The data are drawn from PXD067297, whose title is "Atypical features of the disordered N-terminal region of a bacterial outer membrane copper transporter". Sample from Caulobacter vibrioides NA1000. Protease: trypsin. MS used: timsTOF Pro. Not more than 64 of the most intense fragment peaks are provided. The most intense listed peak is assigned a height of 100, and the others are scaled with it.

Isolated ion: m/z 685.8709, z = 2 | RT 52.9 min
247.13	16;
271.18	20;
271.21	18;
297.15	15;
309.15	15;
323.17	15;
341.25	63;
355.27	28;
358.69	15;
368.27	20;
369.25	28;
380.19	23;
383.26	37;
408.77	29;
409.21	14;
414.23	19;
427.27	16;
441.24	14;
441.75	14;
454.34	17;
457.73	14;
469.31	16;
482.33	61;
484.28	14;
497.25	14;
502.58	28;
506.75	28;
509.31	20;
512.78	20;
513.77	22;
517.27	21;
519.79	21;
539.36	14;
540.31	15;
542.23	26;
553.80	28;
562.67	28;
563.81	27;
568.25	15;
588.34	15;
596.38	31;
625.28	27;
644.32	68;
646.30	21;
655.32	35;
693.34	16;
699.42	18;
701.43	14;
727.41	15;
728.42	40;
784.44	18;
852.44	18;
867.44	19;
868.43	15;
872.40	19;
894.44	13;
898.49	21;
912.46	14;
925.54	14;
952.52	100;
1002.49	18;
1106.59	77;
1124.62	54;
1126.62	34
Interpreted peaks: 952.52 is b11; 1106.59 is b13-H2O; 644.32 is y7; 341.25 is a4; 482.33 is b5; 1124.62 is b13; 383.26 is internal-LGVL; 596.38 is b7; 369.25 is b4; 699.42 is a8; 784.44 is b9; 1002.49 is y11; 454.34 is a5; 247.13 is y2; 727.41 is b8; 539.36 is b6
Call: VLGVLGGMGPAATLD (near certain, 99%)
Modifications: none
Molecular formula: C60H103N15O19S
Precursor mass error: -0.2 ppm
Intensity explained: 40%
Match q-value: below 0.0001
Species: Caulobacter vibrioides
Measured neutral mass: 1369.727 Da
Order not fixed by the main ion series: V1-V4, P10-A11, A12-T13, L14-D15